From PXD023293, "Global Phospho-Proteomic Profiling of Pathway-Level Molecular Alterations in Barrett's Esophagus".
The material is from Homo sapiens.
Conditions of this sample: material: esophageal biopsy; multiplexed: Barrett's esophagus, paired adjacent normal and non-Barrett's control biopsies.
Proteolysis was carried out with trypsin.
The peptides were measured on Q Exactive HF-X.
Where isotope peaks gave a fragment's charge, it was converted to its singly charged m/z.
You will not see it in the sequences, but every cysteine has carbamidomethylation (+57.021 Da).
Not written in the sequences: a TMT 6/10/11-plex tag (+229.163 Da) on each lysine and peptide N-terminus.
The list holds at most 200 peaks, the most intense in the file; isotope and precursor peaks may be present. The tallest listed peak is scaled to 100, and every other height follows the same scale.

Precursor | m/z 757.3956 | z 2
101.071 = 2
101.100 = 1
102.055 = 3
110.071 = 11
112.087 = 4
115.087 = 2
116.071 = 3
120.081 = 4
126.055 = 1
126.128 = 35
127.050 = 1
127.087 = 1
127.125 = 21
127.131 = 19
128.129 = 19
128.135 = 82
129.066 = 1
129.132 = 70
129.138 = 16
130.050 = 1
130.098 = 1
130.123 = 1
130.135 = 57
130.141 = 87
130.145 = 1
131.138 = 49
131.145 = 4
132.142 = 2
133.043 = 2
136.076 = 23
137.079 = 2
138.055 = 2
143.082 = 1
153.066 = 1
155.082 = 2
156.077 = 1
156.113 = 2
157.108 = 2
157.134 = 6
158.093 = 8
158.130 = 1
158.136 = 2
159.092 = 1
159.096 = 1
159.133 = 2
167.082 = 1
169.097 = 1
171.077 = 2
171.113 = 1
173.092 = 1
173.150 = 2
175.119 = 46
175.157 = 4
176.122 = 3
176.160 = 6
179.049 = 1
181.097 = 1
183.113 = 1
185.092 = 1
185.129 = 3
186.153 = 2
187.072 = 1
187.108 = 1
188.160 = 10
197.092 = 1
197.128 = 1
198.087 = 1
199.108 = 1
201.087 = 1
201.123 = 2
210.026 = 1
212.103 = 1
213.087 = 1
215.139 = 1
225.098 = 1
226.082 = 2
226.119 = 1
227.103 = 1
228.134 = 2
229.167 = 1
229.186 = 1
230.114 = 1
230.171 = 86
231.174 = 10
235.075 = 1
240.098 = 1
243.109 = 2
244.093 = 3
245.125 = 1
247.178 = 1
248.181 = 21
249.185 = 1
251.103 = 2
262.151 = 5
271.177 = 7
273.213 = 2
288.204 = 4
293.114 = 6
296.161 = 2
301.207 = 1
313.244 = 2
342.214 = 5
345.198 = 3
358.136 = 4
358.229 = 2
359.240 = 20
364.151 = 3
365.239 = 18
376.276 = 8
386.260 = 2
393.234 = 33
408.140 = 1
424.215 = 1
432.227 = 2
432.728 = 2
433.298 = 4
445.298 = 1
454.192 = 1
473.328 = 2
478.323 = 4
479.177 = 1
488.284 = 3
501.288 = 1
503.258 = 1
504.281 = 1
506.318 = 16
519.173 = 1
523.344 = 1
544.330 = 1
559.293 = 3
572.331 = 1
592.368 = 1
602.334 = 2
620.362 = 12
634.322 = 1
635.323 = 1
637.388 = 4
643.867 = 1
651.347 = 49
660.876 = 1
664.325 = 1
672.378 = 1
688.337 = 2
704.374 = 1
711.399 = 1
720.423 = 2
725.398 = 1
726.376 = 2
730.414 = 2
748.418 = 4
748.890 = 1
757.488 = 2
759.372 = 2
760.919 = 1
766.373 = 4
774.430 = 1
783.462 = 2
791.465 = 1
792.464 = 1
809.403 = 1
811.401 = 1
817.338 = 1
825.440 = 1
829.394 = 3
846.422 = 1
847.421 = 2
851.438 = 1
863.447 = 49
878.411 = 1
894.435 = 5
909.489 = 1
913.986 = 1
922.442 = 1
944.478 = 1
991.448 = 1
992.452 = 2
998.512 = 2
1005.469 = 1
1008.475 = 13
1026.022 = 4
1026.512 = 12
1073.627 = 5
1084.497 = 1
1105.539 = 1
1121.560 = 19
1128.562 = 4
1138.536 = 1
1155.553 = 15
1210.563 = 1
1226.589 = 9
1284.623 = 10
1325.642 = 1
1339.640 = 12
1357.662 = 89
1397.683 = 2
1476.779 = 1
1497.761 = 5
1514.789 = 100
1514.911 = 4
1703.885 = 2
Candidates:
#1 YLNQDYEALR	very high
Elemental formula: C65[13C]4H105N16[15N]O21
Intensity explained: 68%
Backbone bonds with an ion: 9 of 9
From protein: Calpain-2 catalytic subunit (CAPN2, P17655)
Residues whose order the peaks leave open: none
Ion assignments: 101.07 imm. Q; 102.06 imm. E; 112.09 imm. R-NH3; 126.13 reporter ion; 127.13 reporter ion; 127.13 reporter ion; 128.13 reporter ion; 128.14 reporter ion; 129.13 reporter ion; 129.14 reporter ion; 130.14 reporter ion; 130.14 reporter ion; 130.15 reporter ion; 131.14 reporter ion; 131.15 reporter ion; 132.14 reporter ion isotope; 136.08 imm. Y; 137.08 imm. Y isotope; 157.11 y1-H2O; 157.13 int AL-CO; 158.09 y1-NH3; 173.09 int EA-CO; 175.12 y1; 176.12 y1 isotope; 185.13 int AL; 201.09 int EA; 228.13 int LN; 230.17 tag ion; 231.17 tag ion isotope; 243.11 int NQ; 244.09 int QD; 271.18 y2-NH3; 288.20 y2; 293.11 int YE; 342.21 y3-NH3; 358.14 int NQD; 359.24 y3; 364.15 int YEA; 365.24 a1; 393.23 b1; 408.14 int DYE; 478.32 a2; 479.18 int DYEA; 488.28 y4; 506.32 b2; 592.37 a3; 620.36 b3; 634.32 y5-NH3; 651.35 y5; 720.42 a4; 730.41 b4-H2O; 748.42 b4; 748.89 prec-NH3++; 766.37 y6; 846.42 b5-NH3; 863.45 b5; 894.44 y7; 991.45 y8-NH3; 998.51 a6; 1008.48 y8; 1026.51 b6; 1121.56 y9; 1138.54 b7-NH3; 1155.55 b7; 1226.59 b8